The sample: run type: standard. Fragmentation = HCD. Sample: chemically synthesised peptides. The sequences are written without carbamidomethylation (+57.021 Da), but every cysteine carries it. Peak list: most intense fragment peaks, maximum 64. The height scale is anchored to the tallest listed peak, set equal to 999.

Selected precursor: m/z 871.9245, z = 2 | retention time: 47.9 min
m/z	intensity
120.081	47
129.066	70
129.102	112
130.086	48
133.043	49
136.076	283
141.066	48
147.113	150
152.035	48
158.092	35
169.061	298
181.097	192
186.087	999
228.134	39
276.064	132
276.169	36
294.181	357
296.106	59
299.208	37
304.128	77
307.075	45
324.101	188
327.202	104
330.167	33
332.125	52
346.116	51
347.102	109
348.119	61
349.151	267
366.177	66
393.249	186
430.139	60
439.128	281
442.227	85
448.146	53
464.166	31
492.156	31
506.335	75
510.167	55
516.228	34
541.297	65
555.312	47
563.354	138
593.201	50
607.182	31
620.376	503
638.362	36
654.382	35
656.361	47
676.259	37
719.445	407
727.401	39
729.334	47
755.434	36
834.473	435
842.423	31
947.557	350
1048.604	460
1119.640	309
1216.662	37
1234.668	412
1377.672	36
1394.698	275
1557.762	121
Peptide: GQYCDATLDVGGLVFK
Confidence: confident
Other candidates: none in contention
Precursor mass error: -0.0 ppm
Precursor neutral mass: 1741.834 Da
Identified fragments:
mz,ion
120.081,Imm-F
129.102,y1-H2O
130.086,y1-NH3
133.043,Imm-C(cam)
136.076,Imm-Y
147.113,y1
158.092,a2
169.061,b2-NH3
186.087,b2
228.134,GGL internal
276.064,CD internal
276.169,y2-H2O
294.181,y2
296.106,YC-CO internal
324.101,YC internal
327.202,VGGL internal
330.167,TLD internal
332.125,b3-NH3
347.102,CDA internal
349.151,b3
393.249,y3
439.128,YCD internal
448.146,CDAT internal
492.156,b4-NH3
506.335,y4
510.167,YCDA internal
563.354,y5
607.182,b5-NH3
620.376,y6
719.445,y7
834.473,y8
947.557,y9
1048.604,y10
1119.640,y11
1216.662,y12-H2O
1234.668,y12
1377.672,y13-NH3
1394.698,y13
1557.762,y14